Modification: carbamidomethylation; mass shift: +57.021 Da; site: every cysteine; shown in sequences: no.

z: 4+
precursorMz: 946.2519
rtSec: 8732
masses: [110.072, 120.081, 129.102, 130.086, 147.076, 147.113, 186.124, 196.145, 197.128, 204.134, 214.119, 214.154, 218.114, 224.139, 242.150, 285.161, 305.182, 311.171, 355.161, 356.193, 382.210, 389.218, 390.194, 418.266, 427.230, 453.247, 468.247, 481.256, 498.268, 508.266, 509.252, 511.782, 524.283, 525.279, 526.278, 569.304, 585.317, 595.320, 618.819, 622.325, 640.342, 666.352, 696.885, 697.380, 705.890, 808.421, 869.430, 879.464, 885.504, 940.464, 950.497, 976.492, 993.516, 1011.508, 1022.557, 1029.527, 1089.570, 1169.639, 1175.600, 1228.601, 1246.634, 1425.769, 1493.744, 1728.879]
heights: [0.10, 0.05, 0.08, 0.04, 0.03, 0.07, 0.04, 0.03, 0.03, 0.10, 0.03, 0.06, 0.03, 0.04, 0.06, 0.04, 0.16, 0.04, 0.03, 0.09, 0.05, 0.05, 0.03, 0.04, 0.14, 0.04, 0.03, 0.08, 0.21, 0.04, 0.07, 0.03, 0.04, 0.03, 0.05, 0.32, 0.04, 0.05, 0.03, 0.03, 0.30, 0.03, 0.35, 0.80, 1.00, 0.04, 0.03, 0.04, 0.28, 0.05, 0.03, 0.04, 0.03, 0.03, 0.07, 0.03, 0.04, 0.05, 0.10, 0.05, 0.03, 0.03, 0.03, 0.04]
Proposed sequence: RAVMIDLEPTVVDEVRAGTYRQLFHPEQLITGK
ID confidence: 90%
Theoretical neutral mass: 3780.9985 Da
Mass error: -5.3 ppm
Cleavages seen: 8 of 32
Protein's organism: Homo sapiens
Measured neutral mass: 3780.978 Da
Fragment annotation: 110.072 H immonium, 120.081 F immonium, 129.102 y1-H2O, 130.086 y1-NH3, 147.113 y1, 186.124 y2-H2O, 204.134 y2, 214.154 internal QL-CO, 242.150 internal QL, 305.182 y3, 355.161 internal PEQ, 389.218 internal QLF, 418.266 y4, 468.247 internal PEQL, 511.782 y9 2+, 526.278 internal QLFH, 585.317 y10 2+, 696.885 y12-H2O 2+, 697.380 y12-NH3 2+, 705.890 y12 2+, 885.504 y8, 1022.557 y9, 1169.639 y10

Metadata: The analysed material came from Homo sapiens. Sample conditions: material: cell line; strain: A2780. Peptide fragmentation: HCD.